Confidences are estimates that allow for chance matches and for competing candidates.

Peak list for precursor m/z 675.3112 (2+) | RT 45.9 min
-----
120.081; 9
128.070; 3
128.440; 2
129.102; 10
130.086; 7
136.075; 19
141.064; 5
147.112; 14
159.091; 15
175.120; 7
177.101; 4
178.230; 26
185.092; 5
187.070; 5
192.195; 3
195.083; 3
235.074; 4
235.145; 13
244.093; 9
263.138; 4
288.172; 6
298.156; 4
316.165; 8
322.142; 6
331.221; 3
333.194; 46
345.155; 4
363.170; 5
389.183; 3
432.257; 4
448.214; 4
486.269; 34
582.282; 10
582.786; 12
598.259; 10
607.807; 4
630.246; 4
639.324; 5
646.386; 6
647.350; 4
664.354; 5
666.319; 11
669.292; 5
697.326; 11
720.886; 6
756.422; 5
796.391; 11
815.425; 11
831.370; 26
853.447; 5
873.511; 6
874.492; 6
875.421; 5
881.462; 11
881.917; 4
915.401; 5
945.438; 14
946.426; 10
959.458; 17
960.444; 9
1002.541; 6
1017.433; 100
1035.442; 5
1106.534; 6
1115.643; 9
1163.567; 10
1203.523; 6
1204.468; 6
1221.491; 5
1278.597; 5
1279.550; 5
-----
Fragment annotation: none made
Hits: unassigned
Measured neutral mass: 1348.608 Da

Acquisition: The sample under study is from Pyropia haitanensis. The sample: material: thalli; treatment: desiccation to 5% relative water content. The protease here was trypsin. Precursors were fragmented using HCD; instrument: Orbitrap Fusion Lumos.